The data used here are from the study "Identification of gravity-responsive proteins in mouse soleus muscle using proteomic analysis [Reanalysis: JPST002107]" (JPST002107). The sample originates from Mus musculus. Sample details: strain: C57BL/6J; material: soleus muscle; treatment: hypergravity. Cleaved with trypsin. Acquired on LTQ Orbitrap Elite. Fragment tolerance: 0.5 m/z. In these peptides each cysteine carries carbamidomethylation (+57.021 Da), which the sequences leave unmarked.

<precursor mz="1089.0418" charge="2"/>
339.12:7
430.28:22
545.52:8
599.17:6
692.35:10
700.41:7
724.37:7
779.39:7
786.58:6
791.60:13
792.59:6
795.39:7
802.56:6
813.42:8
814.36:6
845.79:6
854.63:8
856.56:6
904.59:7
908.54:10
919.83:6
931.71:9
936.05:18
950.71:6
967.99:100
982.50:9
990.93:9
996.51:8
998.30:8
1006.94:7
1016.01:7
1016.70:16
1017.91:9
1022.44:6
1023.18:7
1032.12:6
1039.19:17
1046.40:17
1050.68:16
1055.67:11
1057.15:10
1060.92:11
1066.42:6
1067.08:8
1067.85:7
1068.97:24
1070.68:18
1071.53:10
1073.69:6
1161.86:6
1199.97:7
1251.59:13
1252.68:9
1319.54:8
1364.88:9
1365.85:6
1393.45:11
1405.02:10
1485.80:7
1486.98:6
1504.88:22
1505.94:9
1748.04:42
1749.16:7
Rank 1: GADPEETILNAFKVFDPEGK
Confidence: 99%
PTMs: none
Molecular formula: C98H149N23O33
Theoretical neutral mass: 2176.0688 Da
Error: +0.1 ppm
Matched intensity: 45%
Cleavages seen: 12 of 19
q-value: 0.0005
Protein match: Myosin regulatory light chain 2, ventricular/cardiac muscle isoform (Myl2, P51667)
Neutral mass: 2176.069 Da
Stretches of unproven order: A2-D3, P4-E5, N10-A11, F12-K13, P17-K20
Fragment assignments: {"430.28": "y4", "545.52": "y5", "692.35": "y6", "791.60": "y7", "1066.42": "y9", "1251.59": "y11", "1364.88": "y12", "854.63": "y15++", "967.99": "y17++", "1060.92": "y19++", "599.17": "b6", "700.41": "b7", "813.42": "b8", "1485.80": "b14", "1748.04": "b16", "795.39": "b8-H2O", "908.54": "b9-H2O", "1022.44": "b10-H2O", "792.59": "y7 M+1", "1252.68": "y11 M+1", "1365.85": "y12 M+1", "1486.98": "b14 M+1", "1749.16": "b16 M+1"}